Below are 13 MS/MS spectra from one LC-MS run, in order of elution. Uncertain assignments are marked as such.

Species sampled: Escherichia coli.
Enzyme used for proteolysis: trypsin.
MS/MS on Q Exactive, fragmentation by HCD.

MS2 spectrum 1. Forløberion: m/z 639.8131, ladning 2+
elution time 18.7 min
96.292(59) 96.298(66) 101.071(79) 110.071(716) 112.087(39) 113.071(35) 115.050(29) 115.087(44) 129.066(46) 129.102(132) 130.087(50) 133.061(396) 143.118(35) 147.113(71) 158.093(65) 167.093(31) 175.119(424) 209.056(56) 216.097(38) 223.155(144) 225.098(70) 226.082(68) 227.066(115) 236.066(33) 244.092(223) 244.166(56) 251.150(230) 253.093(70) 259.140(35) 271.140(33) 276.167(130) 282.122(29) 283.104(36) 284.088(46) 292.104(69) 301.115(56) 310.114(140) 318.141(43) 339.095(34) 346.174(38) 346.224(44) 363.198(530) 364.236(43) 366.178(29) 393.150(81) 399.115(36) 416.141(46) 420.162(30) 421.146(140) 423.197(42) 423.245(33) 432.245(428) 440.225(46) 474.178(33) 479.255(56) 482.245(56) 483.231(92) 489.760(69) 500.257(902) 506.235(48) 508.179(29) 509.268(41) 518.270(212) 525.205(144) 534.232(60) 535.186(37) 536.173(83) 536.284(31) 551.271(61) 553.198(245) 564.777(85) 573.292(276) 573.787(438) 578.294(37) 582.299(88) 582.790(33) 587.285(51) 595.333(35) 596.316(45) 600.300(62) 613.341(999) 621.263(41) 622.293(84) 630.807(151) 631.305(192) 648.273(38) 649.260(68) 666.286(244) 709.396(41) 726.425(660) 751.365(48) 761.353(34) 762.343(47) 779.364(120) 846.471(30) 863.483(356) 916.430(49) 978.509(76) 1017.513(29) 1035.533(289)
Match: N(+0.98)QGDHLLHSTR
How sure: moderate
Close rivals: NQ(+0.98)GDHLLHSTR [very low]
Localization is not certain.
Source protein: Chaperone protein DnaK (dnaK, P0A6Z0) | Location: 537-547
What each peak is for the first candidate:
613.341: y5
500.257: y4
110.071: imm(H)
726.425: y6
363.198: y3
573.787: y10-NH3++
432.245: y7++
175.119: y1
863.483: y7
1035.533: y9
573.292: y10-H2O++
553.198: b5
666.286: b6
251.150: internal-HL
244.092: b2
518.270: y9++
631.305: precursor-NH3++
630.807: precursor-H2O++
223.155: internal-HL-CO
525.205: a5
310.114: internal-GDH
276.167: y2
779.364: b7
227.066: b2-NH3
483.231: y4-NH3
582.299: y10++
536.173: b5-NH3
101.071: imm(Q)
978.509: y8
225.098: internal-HS
253.093: internal-DH
489.760: y8++
226.082: b2-H2O
649.260: b6-NH3
158.093: y1-NH3
482.245: y4-H2O
301.115: b3
916.430: b8
762.343: b7-NH3
416.141: b4
284.088: b3-NH3
596.316: y5-NH3
364.236: internal-HLL
423.197: internal-GDHL
509.268: y9-H2O++
709.396: y6-NH3
112.087: imm(R-NH3)
648.273: b6-H2O
346.174: y3-NH3
216.097: a2
535.186: b5-H2O
283.104: b3-H2O
399.115: b4-NH3
595.333: y5-H2O
259.140: y2-NH3
761.353: b7-H2O
366.178: internal-DHL
1017.513: y9-H2O

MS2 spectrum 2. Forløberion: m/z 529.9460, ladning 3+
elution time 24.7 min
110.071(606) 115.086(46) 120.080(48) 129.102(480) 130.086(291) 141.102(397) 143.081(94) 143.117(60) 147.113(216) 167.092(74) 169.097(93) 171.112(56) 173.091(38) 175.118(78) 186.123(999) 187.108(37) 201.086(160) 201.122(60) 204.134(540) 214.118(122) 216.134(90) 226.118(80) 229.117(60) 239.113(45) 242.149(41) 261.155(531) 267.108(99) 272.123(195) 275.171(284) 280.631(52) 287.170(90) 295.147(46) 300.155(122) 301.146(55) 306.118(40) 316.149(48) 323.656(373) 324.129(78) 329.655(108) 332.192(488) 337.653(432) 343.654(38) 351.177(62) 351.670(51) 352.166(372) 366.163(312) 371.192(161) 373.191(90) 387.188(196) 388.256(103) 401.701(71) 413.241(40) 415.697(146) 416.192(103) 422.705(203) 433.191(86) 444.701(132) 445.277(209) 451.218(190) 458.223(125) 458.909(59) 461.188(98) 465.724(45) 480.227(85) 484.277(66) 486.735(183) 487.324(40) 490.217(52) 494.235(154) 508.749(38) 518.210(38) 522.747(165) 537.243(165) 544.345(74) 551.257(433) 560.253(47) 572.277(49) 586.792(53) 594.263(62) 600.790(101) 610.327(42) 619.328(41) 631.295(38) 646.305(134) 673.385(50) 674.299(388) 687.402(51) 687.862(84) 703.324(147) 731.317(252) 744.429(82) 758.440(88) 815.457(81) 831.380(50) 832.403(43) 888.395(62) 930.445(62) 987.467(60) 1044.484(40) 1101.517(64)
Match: no confident match

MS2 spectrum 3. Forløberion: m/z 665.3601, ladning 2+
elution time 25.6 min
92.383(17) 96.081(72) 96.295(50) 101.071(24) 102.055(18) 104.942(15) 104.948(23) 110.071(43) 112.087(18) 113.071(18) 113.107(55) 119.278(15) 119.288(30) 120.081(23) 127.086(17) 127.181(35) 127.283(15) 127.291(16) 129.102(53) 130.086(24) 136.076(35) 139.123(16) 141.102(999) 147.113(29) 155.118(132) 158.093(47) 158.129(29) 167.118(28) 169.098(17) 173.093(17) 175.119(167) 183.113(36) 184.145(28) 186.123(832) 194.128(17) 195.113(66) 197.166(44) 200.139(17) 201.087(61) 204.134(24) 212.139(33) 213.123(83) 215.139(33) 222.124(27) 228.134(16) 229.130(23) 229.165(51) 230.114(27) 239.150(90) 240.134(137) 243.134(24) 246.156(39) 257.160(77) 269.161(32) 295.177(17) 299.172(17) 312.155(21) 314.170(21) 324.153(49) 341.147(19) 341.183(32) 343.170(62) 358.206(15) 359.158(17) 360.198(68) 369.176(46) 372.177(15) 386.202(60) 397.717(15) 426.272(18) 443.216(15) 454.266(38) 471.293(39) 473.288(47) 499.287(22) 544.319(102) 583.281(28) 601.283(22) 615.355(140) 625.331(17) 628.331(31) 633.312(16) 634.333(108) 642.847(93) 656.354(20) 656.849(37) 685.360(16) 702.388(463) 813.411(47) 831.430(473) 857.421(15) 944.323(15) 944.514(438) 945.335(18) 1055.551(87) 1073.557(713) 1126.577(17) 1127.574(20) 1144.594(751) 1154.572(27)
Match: (+57.02)-KAELESAALNAR
How sure: high
Mass error: +0.6 ppm | Explained intensity: 66% | Source protein: Phenylalanine--tRNA ligase alpha subunit (pheS, P67037) | Location: 75-86
What each peak is:
186.123: b1
1144.594: y11
1073.557: y10
831.430: y8
702.388: y7
944.514: y9
175.119: y1
615.355: y6
240.134: b2-NH3
544.319: y5
239.150: b2-H2O
1055.551: y10-H2O
257.160: b2
360.198: y3
343.170: y3-NH3
201.087: internal-AE
386.202: b3
229.165: a2
158.093: y1-NH3
369.176: b3-NH3
246.156: y2
471.293: a4
656.849: precursor-NH3++
215.139: internal-EL-CO
628.331: b5
158.129: a1
230.114: internal-SAA
243.134: internal-EL
229.130: y2-NH3
499.287: b4
314.170: internal-AEL
656.354: precursor-H2O++
1127.574: y11-NH3
102.055: imm(E)
112.087: imm(R-NH3)
299.172: internal-ALN
1126.577: y11-H2O
359.158: internal-ESAA
200.139: internal-LN-CO
173.093: internal-AE-CO
685.360: y7-NH3
228.134: internal-LN
372.177: internal-ELE
443.216: internal-AELE
358.206: a3

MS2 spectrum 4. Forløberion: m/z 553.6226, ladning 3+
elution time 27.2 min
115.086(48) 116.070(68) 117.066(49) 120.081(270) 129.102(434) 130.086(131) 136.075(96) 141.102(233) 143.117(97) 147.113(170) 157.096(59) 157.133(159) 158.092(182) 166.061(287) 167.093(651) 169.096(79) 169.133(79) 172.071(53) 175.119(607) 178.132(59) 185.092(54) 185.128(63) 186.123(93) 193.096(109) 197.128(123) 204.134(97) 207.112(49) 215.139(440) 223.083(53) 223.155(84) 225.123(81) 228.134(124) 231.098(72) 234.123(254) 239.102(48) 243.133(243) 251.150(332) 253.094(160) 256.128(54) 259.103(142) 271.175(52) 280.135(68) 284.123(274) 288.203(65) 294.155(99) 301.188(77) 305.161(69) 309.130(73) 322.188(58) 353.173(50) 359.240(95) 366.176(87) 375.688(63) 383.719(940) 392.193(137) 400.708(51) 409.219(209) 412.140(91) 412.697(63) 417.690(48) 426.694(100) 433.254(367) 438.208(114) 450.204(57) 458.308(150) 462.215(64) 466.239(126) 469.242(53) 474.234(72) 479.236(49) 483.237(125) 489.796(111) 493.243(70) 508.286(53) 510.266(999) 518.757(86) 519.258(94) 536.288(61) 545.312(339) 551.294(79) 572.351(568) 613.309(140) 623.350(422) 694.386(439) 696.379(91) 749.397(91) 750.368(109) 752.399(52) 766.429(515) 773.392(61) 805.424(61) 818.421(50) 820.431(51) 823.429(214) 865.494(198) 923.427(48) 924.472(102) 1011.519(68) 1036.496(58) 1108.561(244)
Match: IHDK(+57.02)PSTEAITSFR
How sure: moderate
What each peak is:
510.266: y4
175.119: y1
694.386: y6
623.350: y5
251.150: b2
120.081: imm(F)
1108.561: y10
823.429: y7
409.219: y3
158.092: y1-NH3
392.193: y3-NH3
483.237: b8++
438.208: internal-HDK(+57.02)
924.472: y8
519.258: b9++ 13C
366.176: b3
518.757: b9++
223.155: a2
551.294: b4
474.234: b8-H2O++
493.243: y4-NH3
305.161: y2-NH3
1011.519: y9
773.392: y13++
805.424: y7-H2O
322.188: y2
1036.496: b9
818.421: b7-H2O

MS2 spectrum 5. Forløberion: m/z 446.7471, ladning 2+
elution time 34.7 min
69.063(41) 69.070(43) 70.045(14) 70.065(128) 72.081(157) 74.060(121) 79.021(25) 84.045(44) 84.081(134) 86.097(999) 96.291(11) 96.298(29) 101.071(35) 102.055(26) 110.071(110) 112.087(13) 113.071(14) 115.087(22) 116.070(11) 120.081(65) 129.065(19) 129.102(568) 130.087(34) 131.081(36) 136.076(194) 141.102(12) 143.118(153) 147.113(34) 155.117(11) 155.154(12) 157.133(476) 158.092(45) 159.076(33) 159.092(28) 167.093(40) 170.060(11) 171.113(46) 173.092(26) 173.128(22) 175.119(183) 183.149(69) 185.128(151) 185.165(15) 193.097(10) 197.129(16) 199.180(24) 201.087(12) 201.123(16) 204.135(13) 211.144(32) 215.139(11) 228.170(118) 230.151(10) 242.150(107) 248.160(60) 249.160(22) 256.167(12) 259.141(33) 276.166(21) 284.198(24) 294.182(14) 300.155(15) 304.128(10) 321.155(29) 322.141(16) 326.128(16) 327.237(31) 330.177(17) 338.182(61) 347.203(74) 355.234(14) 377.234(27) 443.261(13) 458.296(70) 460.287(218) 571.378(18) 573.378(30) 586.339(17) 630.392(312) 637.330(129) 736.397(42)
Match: (+57.02)-VVGLEYR
How sure: low
What each peak is:
86.097: imm(L/I)
129.102: a1
136.076: imm(Y)
175.119: y1
72.081: imm(V)
143.118: internal-GL-CO
637.330: y5
228.170: a2
338.182: y2
171.113: internal-GL
158.092: y1-NH3
84.045: imm(E-H2O)
736.397: y6
321.155: y2-NH3
102.055: imm(E)
300.155: internal-GLE
112.087: imm(R-NH3)
256.167: b2

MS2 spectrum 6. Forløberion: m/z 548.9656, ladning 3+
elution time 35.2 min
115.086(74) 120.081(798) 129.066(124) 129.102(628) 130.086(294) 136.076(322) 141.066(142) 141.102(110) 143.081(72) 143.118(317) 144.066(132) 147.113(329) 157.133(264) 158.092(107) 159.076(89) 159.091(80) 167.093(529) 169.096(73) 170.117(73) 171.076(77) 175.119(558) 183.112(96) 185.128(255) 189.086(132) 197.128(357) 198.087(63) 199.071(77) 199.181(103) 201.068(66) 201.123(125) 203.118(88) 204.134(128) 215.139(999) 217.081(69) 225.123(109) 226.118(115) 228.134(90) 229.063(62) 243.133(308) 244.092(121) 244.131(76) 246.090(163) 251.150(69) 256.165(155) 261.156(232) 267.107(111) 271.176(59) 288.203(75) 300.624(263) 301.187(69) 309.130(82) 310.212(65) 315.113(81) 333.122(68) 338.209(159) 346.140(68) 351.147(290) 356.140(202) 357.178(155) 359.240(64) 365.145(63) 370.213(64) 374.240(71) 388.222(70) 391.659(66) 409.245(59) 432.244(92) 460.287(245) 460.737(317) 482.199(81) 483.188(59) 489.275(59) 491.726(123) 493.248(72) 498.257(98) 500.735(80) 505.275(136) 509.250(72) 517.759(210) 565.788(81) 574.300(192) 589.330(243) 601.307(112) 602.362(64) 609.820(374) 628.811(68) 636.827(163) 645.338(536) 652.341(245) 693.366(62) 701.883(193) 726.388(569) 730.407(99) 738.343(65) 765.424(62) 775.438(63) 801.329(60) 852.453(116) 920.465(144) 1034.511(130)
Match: ELLAALNH(+57.02)HETALR
How sure: high
Mass error: +0.4 ppm | Explained intensity: 38% | Source protein: Porphobilinogen deaminase (hemC, Q8XAP3) | Location: 214-227
What each peak is:
215.139: a2
726.388: y6
175.119: y1
645.338: y11++
609.820: y10++
460.737: y7++
243.133: b2
460.287: y4
589.330: y5
517.759: y8++
701.883: y12++
574.300: y9++
636.827: y11-NH3++
338.209: b3-H2O
256.165: internal-LAA
920.465: y7
1034.511: y8
601.307: y10-NH3++
225.123: b2-H2O
158.092: y1-NH3
565.788: y9-NH3++
288.203: y2
493.248: internal-ALNH(+57.02)
509.250: y8-NH3++
359.240: y3
693.366: y12-NH3++
409.245: b4-H2O
271.176: y2-NH3

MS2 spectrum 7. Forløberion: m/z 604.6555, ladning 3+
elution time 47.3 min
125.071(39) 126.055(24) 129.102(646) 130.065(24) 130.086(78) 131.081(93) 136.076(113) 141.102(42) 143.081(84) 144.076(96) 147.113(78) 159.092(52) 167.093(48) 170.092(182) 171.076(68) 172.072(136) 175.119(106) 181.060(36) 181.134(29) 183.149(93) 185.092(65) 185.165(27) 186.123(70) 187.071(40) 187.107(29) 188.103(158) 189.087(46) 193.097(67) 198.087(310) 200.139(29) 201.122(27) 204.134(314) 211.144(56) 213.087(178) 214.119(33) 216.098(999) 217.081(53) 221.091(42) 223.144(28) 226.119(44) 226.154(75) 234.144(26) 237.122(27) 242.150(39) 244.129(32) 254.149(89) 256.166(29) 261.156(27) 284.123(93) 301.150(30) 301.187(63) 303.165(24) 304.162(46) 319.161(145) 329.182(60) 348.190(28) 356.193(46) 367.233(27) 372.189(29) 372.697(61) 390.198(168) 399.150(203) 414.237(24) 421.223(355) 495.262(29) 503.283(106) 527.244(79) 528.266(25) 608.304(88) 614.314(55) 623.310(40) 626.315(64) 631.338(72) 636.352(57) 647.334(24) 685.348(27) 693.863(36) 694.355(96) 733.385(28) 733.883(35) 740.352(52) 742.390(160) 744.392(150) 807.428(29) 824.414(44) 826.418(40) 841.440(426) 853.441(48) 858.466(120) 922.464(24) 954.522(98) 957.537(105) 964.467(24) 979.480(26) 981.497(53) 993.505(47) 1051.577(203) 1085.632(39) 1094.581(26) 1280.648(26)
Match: (+57.02)-TGIPDADKVNIQIADGK
How sure: moderate
What each peak is:
216.098: b2
129.102: y1-H2O
841.440: y8-NH3
421.223: y8-NH3++
204.134: y2
198.087: b2-H2O
399.150: internal-PDAD
213.087: internal-PD
390.198: y4
742.390: y14++
188.103: a2
319.161: y3
858.466: y8
503.283: y5
957.537: y9
183.149: internal-IP-CO
131.081: a1
284.123: internal-PDA
527.244: internal-PDADK
147.113: y1
130.086: y1-NH3
631.338: y6
186.123: y2-H2O
185.092: internal-PD-CO
626.315: internal-PDADKV
301.187: a3
329.182: b3
636.352: y12++
211.144: internal-IP
614.314: y6-NH3
356.193: internal-NIQ
824.414: b16-H2O++
187.071: internal-DA
1085.632: y10
242.150: internal-IQ
693.863: y13++
733.883: y14-NH3++
214.119: internal-VN
244.129: internal-DK
301.150: y3-H2O
372.189: y4-H2O
187.107: y2-NH3
495.262: y14+++
733.385: y14-H2O++
685.348: y13-NH3++
414.237: internal-ADKV

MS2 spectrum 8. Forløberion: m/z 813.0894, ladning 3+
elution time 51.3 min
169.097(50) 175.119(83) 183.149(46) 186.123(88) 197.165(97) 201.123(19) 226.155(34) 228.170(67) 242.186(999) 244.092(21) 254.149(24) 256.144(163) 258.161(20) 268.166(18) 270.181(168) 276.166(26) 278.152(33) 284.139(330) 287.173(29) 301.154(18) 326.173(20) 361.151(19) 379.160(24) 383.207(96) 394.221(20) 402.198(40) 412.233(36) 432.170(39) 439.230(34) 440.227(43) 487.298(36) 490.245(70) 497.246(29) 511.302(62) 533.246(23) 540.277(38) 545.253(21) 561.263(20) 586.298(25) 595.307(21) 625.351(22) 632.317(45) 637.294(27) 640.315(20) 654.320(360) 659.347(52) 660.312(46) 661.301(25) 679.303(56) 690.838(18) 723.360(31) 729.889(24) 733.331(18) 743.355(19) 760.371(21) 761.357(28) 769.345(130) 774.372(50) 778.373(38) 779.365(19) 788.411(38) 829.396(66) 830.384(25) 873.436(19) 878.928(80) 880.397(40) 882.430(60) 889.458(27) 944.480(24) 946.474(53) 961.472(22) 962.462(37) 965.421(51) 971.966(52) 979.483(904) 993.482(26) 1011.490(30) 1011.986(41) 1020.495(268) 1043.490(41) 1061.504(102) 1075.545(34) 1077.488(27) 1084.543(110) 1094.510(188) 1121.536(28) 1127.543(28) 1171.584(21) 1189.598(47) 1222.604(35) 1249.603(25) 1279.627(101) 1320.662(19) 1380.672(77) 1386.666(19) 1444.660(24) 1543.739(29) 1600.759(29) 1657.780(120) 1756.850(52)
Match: (+57.02)-LVKPWVGGYTGKDPLDNTYTR
How sure: moderate
What each peak is:
242.186: a2
979.483: y8
654.320: y5
284.139: internal-PW
1020.495: y18++
1094.510: y9
270.181: b2
256.144: internal-PW-CO
769.345: y6
1657.780: y15
1084.543: y19++
1279.627: y11
383.207: internal-PWV
186.123: internal-GK
175.119: y1
878.928: y16++
1380.672: y12
490.245: y8++
228.170: internal-VK
829.396: y15++
511.302: internal-VKPW
882.430: y7
971.966: y17++
1756.850: y16
660.312: internal-PWVGGY
440.227: internal-PWVG
1011.986: y18-NH3++
402.198: internal-TGKD
540.277: y4
962.462: y8-NH3
412.233: internal-KPW
1222.604: y10
439.230: y3
226.155: internal-KP
1075.545: y19-H2O++
723.360: y19+++
1011.490: y18-H2O++
497.246: internal-PWVGG
287.173: internal-TGK
1600.759: y14
1543.739: y13
1077.488: y9-NH3
637.294: y5-NH3
276.166: y2
729.889: b13++
379.160: internal-NTY
961.472: y8-H2O
326.173: internal-DPL
640.315: y11++
361.151: internal-NTY-H2O
690.838: y12++

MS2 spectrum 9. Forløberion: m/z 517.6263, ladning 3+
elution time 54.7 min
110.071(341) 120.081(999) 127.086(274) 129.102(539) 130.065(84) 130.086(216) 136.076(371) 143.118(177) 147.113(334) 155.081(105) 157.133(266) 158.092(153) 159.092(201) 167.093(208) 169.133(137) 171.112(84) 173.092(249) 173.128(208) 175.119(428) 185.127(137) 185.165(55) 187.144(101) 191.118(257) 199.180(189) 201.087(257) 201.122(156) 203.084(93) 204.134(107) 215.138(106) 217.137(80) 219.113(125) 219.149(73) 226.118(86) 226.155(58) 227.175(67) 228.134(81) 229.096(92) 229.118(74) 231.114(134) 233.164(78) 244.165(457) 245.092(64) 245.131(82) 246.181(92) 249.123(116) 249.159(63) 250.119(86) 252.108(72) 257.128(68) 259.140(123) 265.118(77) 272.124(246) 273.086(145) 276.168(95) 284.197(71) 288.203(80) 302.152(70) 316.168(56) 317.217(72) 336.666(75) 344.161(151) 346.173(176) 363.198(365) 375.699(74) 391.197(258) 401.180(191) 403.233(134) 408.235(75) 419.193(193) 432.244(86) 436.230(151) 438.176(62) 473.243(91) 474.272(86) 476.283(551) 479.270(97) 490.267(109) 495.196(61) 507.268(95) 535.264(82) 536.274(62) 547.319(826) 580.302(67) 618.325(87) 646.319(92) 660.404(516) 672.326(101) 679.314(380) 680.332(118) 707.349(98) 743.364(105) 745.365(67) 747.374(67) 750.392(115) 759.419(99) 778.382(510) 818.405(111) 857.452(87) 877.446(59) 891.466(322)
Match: (+57.02)-ALGHAGDVLLAISTR
How sure: low
Close rivals: ALGH(+57.02)AGDVLLAISTR [very low]
Localization is not certain.
What each peak is for the first candidate:
547.319: y5
476.283: y4
660.404: y6
778.382: b8
175.119: y1
679.314: b7
363.198: y3
110.071: imm(H)
891.466: b9
272.124: internal-GDV
346.173: y3-NH3
158.092: y1-NH3
436.230: b4
259.140: y2-NH3
750.392: a8
479.270: a5
276.168: y2
507.268: b5
245.131: b5-H2O++
408.235: a4

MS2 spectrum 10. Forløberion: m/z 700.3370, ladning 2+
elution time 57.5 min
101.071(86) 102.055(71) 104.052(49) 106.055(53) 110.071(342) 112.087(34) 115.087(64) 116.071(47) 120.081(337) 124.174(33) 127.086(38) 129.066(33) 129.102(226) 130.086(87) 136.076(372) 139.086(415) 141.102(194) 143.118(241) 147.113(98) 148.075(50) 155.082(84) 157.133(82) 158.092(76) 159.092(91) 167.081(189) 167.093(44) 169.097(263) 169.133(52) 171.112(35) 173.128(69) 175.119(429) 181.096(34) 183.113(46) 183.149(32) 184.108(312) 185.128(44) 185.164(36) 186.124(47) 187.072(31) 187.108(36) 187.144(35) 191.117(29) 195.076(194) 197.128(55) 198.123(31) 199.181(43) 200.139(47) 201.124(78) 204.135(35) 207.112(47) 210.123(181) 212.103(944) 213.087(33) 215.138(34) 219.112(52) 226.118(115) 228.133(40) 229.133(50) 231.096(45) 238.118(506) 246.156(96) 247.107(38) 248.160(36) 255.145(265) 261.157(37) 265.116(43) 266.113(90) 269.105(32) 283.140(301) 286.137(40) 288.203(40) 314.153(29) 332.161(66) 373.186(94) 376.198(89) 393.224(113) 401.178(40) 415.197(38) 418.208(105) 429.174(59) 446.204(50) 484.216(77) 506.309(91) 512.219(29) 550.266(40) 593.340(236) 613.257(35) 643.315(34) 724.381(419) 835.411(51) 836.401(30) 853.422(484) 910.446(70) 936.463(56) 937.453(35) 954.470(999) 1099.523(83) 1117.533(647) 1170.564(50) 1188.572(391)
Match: (+57.02)-GPAYTEMSLFAR
How sure: low
What each peak is:
954.470: y8
212.103: b2
1117.533: y9
853.422: y7
175.119: y1
724.381: y6
1188.572: y10
136.076: imm(Y)
120.081: imm(F)
184.108: a2
283.140: b3
255.145: a3
169.097: internal-PA
593.340: y5
141.102: internal-PA-CO
393.224: y3
418.208: y7-H2O++
246.156: y2
506.309: y4
376.198: y3-NH3
1099.523: y9-H2O
201.124: internal-SL
158.092: y1-NH3
102.055: imm(E)
173.128: internal-SL-CO
332.161: internal-PAY
936.463: y8-H2O
219.112: internal-FA
835.411: y7-H2O
446.204: b4
1170.564: y10-H2O
104.052: imm(M)
183.113: internal-SL-H2O
231.096: internal-TE
265.116: internal-YT
550.266: y9-H2O++
247.107: internal-YT-H2O
261.157: internal-LF
937.453: y8-NH3
112.087: imm(R-NH3)
643.315: y11++
213.087: internal-TE-H2O
836.401: y7-NH3
191.117: internal-FA-CO

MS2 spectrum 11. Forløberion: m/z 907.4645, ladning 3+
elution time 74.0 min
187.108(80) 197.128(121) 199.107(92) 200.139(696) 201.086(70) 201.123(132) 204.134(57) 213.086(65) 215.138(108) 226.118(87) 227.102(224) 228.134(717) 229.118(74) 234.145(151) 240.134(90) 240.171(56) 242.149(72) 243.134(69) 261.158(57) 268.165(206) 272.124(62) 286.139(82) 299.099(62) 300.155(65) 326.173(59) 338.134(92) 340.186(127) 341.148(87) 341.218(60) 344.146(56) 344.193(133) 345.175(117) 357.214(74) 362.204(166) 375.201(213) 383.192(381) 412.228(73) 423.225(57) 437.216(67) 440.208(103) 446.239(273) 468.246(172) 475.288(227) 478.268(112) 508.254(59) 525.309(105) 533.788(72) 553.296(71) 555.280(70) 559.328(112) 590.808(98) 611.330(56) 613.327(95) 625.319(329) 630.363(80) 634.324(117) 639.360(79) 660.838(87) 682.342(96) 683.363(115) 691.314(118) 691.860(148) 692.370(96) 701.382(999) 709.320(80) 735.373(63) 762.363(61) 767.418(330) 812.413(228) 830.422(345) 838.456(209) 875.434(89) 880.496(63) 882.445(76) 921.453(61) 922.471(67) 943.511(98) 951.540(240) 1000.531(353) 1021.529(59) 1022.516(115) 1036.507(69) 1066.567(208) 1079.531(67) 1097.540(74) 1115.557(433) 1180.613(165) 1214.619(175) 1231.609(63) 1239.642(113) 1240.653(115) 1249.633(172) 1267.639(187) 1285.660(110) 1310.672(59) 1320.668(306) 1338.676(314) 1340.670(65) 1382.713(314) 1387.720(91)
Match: (+57.02)-LGFAIAHALDNSAPAVDGIEPELQSK
How sure: moderate
What each peak is:
701.382: y6
228.134: b2
200.139: a2
1115.557: y10
383.192: internal-PAVD
1000.531: y9
830.422: y7
767.418: b7
625.319: b12-H2O++
1338.676: b13
1382.713: y13
1320.668: b13-H2O
446.239: b4
951.540: b9
812.413: y7-H2O
475.288: y4
227.102: internal-EP
375.201: b3
838.456: b8
1066.567: b10
268.165: internal-PAV
1267.639: b12
1214.619: y11
468.246: internal-PELQ
1249.633: b12-H2O
362.204: y3
1180.613: b11
234.145: y2
691.860: y13++
344.193: y3-H2O
201.123: internal-LD-CO
340.186: internal-IEP
345.175: y3-NH3
634.324: b12++
1240.653: a12 13C
1239.642: a12
559.328: b5
1285.660: y12
215.138: internal-IE-CO
590.808: b11++
943.511: y8
199.107: internal-EP-CO
240.134: internal-APA
660.838: b13-H2O++
286.139: internal-AVD
630.363: b6
229.118: internal-LD
1097.540: y10-H2O
533.788: b10++
242.149: internal-LQ
553.296: internal-PAVDGI
555.280: internal-PELQS
243.134: internal-IE
437.216: internal-HALD
300.155: internal-ALD
272.124: internal-VDG

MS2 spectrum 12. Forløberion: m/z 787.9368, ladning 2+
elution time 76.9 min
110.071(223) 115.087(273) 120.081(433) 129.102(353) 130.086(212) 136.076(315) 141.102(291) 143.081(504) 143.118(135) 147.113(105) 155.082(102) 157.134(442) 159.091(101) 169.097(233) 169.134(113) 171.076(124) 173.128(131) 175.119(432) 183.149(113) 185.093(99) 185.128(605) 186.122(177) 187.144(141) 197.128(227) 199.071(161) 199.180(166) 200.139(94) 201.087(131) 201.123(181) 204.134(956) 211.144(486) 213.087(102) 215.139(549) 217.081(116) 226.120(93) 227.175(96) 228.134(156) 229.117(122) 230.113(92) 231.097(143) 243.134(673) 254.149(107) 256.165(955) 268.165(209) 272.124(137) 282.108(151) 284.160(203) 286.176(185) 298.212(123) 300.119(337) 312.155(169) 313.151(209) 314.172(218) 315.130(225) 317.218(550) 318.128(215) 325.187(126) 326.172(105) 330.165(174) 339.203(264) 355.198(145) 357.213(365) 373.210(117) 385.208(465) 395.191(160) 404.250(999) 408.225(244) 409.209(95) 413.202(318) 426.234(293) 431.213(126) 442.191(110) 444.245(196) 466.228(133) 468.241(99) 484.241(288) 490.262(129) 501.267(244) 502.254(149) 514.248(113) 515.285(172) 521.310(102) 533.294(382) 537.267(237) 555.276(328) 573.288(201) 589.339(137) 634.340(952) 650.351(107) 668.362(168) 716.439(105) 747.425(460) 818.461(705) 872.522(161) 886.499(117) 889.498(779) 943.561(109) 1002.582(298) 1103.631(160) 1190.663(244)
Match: no peptide assigned

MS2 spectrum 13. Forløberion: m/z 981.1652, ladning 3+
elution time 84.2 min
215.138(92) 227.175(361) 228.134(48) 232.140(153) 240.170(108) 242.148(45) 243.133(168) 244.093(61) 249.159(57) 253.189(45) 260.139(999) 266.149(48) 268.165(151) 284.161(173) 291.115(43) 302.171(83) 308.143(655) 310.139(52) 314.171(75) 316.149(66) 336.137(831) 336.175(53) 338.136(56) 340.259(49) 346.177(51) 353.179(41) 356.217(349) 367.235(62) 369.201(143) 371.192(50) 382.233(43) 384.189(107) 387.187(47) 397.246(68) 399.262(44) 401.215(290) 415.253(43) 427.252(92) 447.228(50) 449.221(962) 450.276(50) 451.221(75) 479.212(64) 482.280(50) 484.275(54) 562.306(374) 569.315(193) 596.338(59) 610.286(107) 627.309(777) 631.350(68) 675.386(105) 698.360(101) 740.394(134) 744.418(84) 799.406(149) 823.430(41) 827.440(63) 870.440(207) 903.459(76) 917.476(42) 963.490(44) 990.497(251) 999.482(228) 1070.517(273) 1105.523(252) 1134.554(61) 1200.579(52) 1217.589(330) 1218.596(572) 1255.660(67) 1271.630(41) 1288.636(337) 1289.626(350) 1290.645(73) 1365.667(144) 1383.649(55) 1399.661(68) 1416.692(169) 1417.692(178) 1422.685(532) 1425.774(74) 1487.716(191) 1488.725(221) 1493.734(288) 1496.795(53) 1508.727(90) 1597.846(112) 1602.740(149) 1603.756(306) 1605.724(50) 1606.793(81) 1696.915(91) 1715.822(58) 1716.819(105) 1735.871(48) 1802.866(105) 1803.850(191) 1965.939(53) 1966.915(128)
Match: (+57.02)-FMLLLSTLYSLDAQAFAEATESLHGR
How sure: moderate
What each peak is:
449.221: b3
336.137: b2
308.143: a2
562.306: b4
1288.636: y12
1217.589: y11
1070.517: y10
999.482: y9
1488.725: y14 13C
870.440: y8
569.315: y5
1487.716: y14
1417.692: y13 13C
284.161: internal-LST-H2O
1416.692: y13
232.140: y2
799.406: y7
1602.740: y15
369.201: y3
1716.819: y16 13C
1802.866: y17
675.386: b5
698.360: y6
744.418: b6-H2O
302.171: internal-LST
1399.661: y13-NH3
316.149: internal-SLD
479.212: internal-YSLD
1715.822: y16
1965.939: y18
1200.579: y11-NH3
482.280: y4
340.259: internal-LLL
387.187: internal-SLDA
415.253: internal-LLST